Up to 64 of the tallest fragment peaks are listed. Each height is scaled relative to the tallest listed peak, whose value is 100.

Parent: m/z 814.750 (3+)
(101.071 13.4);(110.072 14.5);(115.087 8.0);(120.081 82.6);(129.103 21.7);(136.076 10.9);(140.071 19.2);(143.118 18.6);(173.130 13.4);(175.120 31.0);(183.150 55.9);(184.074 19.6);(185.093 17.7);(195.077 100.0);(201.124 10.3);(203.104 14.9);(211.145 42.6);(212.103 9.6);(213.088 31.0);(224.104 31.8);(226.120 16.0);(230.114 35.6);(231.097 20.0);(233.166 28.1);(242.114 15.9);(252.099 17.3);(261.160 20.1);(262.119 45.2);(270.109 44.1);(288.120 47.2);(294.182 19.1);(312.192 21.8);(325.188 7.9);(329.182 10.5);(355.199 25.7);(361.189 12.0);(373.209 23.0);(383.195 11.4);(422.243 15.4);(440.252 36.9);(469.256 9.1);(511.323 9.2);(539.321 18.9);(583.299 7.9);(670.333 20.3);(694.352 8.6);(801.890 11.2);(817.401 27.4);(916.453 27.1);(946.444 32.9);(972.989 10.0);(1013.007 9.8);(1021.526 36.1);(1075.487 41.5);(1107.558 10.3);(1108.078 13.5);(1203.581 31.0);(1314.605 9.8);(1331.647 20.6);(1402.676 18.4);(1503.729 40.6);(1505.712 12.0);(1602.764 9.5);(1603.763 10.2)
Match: ETGLPLTQVTAQKEEFSNFFR (confidence 0.99)
PTMs: none
Chemical formula: C110H168N28O35
Calculated monoisotopic mass: 2441.2227 Da
Backbone bonds with an ion: 16 of 20
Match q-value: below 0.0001
Protein: MRS7 family protein (NCU03217, Q7SGV2)
Taxon: Neurospora crassa
Observed mass: 2441.228 Da
Order not fixed by the main ion series: E1-T2, T7-V9
Fragment annotation:
y1 +R 175.120
y3 +FF 469.256
y4 +N 583.299
y5 +S 670.333
y6 +F 817.401
y7 +E 946.444
y8 +E 1075.487
y9 +K 1203.581
y10 +Q 1331.647
y11 +A 1402.676
y12 +T 1503.729
y15++ +TQV 916.453
y16++ +L 972.989
y17++ +P 1021.526
b2 +ET 231.097
b3 +G 288.120
y10-NH3 1314.605
y17-NH3++ 1013.007
b2-H2O 213.088
b3-H2O 270.109
b4-H2O 383.195
a2 203.104
int(VT-CO) 173.130
int(LP-CO) 183.150
int(VT) 201.124
int(LP) 211.145
int(TQ-H2O) 212.103
int(TQ) 230.114
int(NF) 262.119
int(PLT-H2O) 294.182
int(PLT) 312.192
int(TQV) 329.182
int(PLTQ) 440.252
int(PLTQV) 539.321
Q immonium 101.071
F immonium 120.081

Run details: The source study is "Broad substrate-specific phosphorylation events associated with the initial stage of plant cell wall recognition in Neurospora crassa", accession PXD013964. Source species: Neurospora crassa. Sample conditions: strain: FGSC 2489; genotype: wild type; medium: Vogel's salts, pre-grown on 2% sucrose; treatment: D-xylose; dose: 2 mM; time: 2 minute. The proteins had been digested by trypsin. MS instrument: Q Exactive.